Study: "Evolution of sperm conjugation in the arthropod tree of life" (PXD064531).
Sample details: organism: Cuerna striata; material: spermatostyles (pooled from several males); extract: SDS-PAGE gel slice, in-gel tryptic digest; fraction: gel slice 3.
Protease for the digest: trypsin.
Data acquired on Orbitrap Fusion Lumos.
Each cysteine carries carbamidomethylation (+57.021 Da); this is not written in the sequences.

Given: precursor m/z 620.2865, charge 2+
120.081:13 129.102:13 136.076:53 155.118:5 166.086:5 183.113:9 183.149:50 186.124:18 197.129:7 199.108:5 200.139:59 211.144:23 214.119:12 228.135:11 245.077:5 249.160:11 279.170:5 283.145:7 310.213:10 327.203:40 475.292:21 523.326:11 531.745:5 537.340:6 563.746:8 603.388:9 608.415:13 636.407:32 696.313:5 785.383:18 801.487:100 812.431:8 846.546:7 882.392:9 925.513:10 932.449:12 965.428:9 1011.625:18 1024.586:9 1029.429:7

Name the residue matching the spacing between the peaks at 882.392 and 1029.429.
The spacing of 147.037 matches methionine (M) with oxidation, whose residue mass is 147.035.

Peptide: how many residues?
Residue count: 9.

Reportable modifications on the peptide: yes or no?
Yes, report oxidation on M3.

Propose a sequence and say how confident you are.
LPM(ox)WNMFER
Reliability: 0.99

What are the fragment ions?
y5 696.31 | y6 882.39 | y7 1029.43 | y8(2+) 563.75 | b2 211.14 | y7-CH4SO 965.43 | y8-CH4SO(2+) 531.75 | a2 183.15 | imm F 120.08

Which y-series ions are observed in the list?
y5, y6, y7 and y8.

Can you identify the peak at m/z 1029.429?
It is y7 at m/z 1029.429: the last 7 residues (MWNMFER), charge 1+.